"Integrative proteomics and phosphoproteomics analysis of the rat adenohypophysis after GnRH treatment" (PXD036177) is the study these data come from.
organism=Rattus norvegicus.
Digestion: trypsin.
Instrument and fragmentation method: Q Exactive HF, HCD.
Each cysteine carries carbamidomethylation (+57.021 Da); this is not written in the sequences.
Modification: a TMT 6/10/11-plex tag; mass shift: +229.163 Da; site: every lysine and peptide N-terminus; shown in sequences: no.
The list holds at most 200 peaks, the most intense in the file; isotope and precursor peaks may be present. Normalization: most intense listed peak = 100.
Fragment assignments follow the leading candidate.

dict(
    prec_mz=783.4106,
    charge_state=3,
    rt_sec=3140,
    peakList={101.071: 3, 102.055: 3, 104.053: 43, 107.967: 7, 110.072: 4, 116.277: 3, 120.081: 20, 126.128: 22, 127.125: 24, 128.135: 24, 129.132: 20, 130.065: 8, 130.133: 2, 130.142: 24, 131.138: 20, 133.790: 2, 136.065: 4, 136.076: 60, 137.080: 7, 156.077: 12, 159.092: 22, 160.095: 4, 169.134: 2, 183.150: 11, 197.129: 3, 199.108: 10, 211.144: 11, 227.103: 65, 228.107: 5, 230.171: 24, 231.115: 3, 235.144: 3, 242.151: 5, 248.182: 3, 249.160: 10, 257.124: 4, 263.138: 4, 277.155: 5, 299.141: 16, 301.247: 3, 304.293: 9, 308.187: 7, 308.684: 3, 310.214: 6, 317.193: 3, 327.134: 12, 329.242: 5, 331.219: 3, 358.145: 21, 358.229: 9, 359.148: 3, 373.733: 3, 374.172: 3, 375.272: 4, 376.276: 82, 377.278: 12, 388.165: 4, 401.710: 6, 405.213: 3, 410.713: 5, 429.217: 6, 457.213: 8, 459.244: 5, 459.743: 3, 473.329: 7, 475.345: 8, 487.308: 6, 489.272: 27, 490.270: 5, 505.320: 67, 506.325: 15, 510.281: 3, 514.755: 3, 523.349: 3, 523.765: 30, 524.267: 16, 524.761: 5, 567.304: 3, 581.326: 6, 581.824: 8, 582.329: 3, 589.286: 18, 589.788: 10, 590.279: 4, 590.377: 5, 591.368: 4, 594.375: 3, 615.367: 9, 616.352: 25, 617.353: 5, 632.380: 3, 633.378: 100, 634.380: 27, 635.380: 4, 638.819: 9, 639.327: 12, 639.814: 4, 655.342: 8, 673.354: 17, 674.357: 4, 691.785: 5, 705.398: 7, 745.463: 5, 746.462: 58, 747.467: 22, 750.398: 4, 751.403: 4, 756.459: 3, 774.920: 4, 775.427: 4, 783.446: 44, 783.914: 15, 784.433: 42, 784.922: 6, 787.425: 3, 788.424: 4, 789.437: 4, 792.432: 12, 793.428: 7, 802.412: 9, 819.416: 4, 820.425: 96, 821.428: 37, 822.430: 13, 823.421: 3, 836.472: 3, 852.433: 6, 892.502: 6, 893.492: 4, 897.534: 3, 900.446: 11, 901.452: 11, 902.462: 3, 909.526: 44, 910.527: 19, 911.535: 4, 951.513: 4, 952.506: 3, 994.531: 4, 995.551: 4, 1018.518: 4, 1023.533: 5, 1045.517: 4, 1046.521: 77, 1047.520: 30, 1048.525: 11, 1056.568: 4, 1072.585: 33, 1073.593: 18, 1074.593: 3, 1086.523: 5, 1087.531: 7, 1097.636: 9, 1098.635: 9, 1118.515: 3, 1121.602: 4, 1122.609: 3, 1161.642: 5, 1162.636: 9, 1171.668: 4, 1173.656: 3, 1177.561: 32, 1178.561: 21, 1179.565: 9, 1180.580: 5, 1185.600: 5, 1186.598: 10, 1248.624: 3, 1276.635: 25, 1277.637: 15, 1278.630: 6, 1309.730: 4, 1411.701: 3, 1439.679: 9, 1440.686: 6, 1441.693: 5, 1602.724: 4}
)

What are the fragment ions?
376.276 y1
505.320 y2
633.378 y3
317.193 y3(2+)
746.462 y4
373.733 y4(2+)
909.526 y5
1072.585 y6
1171.668 y7
358.229 b1
489.272 b2
673.354 b4
820.425 b5
1046.521 b7
1177.561 b8
1276.635 b9
1439.679 b10
487.308 y2-H2O
615.367 y3-H2O
616.352 y3-NH3
308.187 y3-H2O(2+)
892.502 y5-NH3
655.342 b4-H2O
802.412 b5-H2O
900.446 b6-NH3
792.432 a5
1018.518 a7
1411.701 a10
199.108 PE-CO internal
227.103 PE internal
231.115 MV internal
235.144 VY-CO internal
242.151 IQ internal
249.160 YI-CO internal
263.138 VY internal
277.155 YI internal
299.141 YY-CO internal
327.134 YY internal
358.145 PEM internal
374.172 FPE internal
405.213 YIQ internal
429.217 PSFP internal
457.213 PEMV internal
101.071 immonium Q
102.055 immonium E
104.053 immonium M
120.081 immonium F
136.076 immonium Y
230.171 whole tag
126.128 reporter
127.125 reporter
128.135 reporter
129.132 reporter
130.133 reporter
130.142 reporter
131.138 reporter
137.080 immonium Y+i
228.107 PE internal+i
359.148 PEM internal+i
377.278 y1+i
506.325 y2+i
617.353 y3-NH3+i
634.380 y3+i
635.380 y3+2i
674.357 b4+i
747.467 y4+i
821.428 b5+i
822.430 b5+2i
901.452 b6-NH3+i
902.462 b6-NH3+2i
910.527 y5+i
911.535 y5+2i
1047.520 b7+i
1048.525 b7+2i
1073.593 y6+i
1074.593 y6+2i
1178.561 b8+i
1179.565 b8+2i
1277.637 b9+i
1278.630 b9+2i
1440.686 b10+i
1441.693 b10+2i

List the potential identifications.
QMPSFPEMVYYIQEK
Probability: 99%